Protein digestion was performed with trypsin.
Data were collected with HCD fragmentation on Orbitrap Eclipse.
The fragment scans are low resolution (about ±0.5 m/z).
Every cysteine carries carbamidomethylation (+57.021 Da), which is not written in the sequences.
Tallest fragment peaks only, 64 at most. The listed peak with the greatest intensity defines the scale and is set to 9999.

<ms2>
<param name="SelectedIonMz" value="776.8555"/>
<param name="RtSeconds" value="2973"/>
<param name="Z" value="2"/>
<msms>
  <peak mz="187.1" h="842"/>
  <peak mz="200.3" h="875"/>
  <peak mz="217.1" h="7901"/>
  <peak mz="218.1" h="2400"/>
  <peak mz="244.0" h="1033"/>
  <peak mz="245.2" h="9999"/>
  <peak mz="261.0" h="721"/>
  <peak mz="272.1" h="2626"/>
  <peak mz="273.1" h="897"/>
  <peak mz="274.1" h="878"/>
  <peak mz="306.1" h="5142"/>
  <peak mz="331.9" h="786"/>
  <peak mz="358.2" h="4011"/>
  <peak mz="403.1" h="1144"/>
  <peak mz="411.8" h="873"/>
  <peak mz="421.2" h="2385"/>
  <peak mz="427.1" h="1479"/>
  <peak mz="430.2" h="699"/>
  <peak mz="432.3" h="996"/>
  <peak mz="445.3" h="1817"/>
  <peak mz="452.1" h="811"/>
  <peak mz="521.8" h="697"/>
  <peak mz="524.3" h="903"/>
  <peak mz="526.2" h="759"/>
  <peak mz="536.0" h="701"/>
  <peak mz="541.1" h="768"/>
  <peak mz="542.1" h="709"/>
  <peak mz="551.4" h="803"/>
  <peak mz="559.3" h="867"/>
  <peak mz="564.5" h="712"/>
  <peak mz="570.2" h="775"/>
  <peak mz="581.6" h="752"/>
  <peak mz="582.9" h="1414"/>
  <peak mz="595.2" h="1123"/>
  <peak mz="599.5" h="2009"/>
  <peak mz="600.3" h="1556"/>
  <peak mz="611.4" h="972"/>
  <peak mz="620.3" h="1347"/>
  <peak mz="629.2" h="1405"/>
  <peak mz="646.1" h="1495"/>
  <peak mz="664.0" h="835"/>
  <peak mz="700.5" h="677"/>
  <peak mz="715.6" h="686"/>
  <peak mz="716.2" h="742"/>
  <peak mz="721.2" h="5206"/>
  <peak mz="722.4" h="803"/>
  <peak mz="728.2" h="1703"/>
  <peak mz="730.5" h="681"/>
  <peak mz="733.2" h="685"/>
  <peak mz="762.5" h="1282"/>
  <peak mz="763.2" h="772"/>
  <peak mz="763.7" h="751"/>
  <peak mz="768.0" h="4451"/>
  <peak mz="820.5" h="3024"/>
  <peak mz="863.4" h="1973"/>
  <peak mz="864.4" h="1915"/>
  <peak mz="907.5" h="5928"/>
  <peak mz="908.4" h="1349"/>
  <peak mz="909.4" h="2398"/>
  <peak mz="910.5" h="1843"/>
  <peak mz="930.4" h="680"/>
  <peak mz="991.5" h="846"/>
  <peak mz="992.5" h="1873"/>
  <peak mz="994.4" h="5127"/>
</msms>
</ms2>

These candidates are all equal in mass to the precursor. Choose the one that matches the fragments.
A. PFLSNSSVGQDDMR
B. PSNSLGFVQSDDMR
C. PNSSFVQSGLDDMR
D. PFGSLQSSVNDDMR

Candidate A, PFLSNSSVGQDDMR.

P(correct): 99%
Labelled peaks: 245.2: b2, 217.1: a2, 907.5: y8, 721.2: y6, 306.1: y2, 994.4: y9, 768.0: prec-H2O^2, 358.2: b3, 820.5: y7, 421.2: y3, 445.3: b4, 908.4: y8 isotope, 559.3: b5, 722.4: y6 isotope, 716.2: b7-NH3